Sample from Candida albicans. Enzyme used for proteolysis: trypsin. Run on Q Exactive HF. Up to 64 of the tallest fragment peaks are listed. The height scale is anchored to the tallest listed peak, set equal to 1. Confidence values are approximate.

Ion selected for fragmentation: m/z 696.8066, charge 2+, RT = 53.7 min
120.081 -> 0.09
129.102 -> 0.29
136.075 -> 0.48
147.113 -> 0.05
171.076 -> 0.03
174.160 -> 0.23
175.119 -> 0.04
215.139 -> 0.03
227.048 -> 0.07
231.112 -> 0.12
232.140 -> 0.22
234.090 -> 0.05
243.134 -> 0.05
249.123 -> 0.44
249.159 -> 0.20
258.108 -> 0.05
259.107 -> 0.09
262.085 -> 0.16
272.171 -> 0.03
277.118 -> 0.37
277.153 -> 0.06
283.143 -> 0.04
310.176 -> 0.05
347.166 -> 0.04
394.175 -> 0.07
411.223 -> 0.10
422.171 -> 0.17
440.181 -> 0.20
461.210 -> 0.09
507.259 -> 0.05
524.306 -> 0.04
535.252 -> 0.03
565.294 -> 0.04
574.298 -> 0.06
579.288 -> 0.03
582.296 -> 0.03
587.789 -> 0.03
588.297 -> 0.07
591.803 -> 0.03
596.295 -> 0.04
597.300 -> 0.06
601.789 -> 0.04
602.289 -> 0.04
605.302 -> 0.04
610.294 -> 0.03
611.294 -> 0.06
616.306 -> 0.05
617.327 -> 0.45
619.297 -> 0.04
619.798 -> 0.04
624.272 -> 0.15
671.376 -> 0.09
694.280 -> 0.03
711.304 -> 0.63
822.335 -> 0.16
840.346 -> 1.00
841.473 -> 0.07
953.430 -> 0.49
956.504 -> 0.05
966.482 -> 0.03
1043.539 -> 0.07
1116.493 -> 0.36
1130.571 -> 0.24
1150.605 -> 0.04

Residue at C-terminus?
Arginine, written R.

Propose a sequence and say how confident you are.
EFYIESYNDGR, probability 99%

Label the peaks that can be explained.
- F immonium, 120.081
- Y immonium, 136.075
- y1, 175.119
- int. IE-CO, 215.139
- y2, 232.140
- int. IE, 243.134
- a2, 249.123
- int. YI-CO, 249.159
- b2-H2O, 259.107
- b2, 277.118
- int. YI, 277.153
- y3, 347.166
- b3-H2O, 422.171
- b3, 440.181
- y4, 461.210
- b4-H2O, 535.252
- y5, 624.272
- y6-NH3, 694.280
- y6, 711.304
- y7-H2O, 822.335
- y7, 840.346
- y8, 953.430
- y9, 1116.493

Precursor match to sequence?
Theoretical m/z 696.8070; mass error -0.5 ppm.

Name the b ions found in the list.
b2 and b3.